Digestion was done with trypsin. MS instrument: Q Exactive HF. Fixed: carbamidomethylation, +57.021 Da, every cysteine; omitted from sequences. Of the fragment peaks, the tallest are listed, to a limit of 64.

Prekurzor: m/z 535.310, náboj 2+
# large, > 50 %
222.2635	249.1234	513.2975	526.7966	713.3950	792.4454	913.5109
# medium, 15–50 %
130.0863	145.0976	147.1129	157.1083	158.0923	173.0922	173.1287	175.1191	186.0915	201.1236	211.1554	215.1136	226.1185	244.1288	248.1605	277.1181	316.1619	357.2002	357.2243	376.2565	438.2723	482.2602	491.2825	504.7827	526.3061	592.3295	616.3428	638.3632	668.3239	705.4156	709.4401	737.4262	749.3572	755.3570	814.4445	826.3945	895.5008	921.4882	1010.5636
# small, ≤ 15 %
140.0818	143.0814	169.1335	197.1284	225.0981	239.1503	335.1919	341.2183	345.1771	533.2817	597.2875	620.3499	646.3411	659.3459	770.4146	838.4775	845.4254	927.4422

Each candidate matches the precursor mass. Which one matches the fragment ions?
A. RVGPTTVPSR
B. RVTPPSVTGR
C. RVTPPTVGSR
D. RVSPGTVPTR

B = RVTPPSVTGR. Counting the matched b and y ions gives 4 for A, 11 for B, 8 for C and 4 for D.

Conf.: high, 99%
Ions assigned:
157.11,y1-H2O
158.09,y1-NH3
175.12,y1
215.11,y2-NH3
239.15,b2-NH3
316.16,y3-NH3
345.18,int SVTG
357.20,y7++
357.22,b3
482.26,int PPSVT
526.31,precursor-H2O++
526.80,precursor-NH3++
616.34,y6
620.35,b6-H2O
638.36,b6
709.44,a7
713.40,y7
737.43,b7
814.44,y8
838.48,b8
895.50,b9
913.51,y9